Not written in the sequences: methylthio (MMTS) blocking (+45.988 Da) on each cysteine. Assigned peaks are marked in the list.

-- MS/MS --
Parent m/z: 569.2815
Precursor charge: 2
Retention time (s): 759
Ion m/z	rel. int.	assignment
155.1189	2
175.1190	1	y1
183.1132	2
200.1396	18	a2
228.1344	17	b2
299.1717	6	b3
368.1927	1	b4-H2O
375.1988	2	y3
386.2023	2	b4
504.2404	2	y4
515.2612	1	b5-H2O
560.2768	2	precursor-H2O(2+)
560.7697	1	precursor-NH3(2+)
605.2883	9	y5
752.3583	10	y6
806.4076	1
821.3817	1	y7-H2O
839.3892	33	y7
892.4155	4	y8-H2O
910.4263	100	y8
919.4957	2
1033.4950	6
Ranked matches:
  NIASFTEAER (prob. 0.99)
Monoisotopic mass: 1136.5462 Da | Matched intensity: 95% | Backbone bonds with an ion: 7 of 9 | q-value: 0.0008 | Precursor neutral mass: 1136.548 Da | Order taken from the database: N1-I2, A8-E9

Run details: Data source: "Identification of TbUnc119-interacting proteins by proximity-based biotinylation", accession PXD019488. The sample was prepared from Trypanosoma brucei. Sample details: strain: procyclic form; material: cells; genotype: N-terminal BioID2 fusion of TbUnc119 (3HA-BioID2-TbUnc119), cumate-inducible; treatment: proximity biotinylation bait: TbUnc119; extract: streptavidin affinity-purified biotinylated proteins, on-bead trypsin digest. Proteins were digested with trypsin. MS used: TripleTOF 5600.